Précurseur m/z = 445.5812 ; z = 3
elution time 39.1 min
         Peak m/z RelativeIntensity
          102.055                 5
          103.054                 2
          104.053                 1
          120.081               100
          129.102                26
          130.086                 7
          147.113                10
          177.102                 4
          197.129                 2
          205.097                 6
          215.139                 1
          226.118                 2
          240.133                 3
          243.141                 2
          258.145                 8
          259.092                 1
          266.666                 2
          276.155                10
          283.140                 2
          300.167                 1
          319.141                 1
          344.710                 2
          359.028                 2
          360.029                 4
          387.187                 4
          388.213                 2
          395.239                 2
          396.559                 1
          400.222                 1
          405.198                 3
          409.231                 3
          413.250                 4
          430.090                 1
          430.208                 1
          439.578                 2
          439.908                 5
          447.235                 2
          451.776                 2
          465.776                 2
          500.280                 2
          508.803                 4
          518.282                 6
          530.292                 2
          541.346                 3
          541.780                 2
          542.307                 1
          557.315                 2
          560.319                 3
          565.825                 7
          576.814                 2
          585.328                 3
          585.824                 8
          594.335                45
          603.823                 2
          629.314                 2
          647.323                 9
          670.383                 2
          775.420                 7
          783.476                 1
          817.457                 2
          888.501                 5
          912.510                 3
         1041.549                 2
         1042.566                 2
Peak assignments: 147.11 = y1 +K, 276.16 = y2 +E, 405.20 = y3 +E, 518.28 = y4 +I, 647.32 = y5 +E, 775.42 = y6 +K, 388.21 = y6++, 888.50 = y7 +L, 508.80 = y8++ +K, 565.83 = y9++ +N, 594.34 = y10++ +G, 396.56 = y10+++, 205.10 = b2 +FG, 319.14 = b3 +N, 447.24 = b4 +K, 560.32 = b5 +L, 344.71 = b6++ +K, 817.46 = b7 +E, 409.23 = b7++, 465.78 = b8++ +I, 530.29 = b9++ +E, 129.10 = y1-H2O, 130.09 = y1-NH3, 258.15 = y2-H2O, 387.19 = y3-H2O, 629.31 = y5-H2O, 557.32 = y9-NH3++, 585.33 = y10-H2O++, 585.82 = y10-NH3++, 430.21 = b4-NH3, 542.31 = b5-H2O, 400.22 = b7-H2O++, 177.10 = a2, 439.58 = precursor-H2O+++, 439.91 = precursor-NH3+++, 259.09 = int EE, 300.17 = int GNK, 413.25 = int GNKL, 102.06 = E immonium, 120.08 = F immonium
Interpretation: FGNKLKEIEEK
Conf.: 99%
Next best: n/a
Error: -1.8 ppm
Backbone bonds with an ion: 10 of 10
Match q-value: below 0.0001

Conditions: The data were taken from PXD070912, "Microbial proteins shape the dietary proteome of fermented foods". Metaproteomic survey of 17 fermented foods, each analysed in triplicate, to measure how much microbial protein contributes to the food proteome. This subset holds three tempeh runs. Recorded for this sample: material: tempeh; extract: SDS lysate, S-Trap tryptic peptides. Peptides were produced with trypsin as the protease. Fragmentation by HCD; spectra measured on Orbitrap Exploris 480.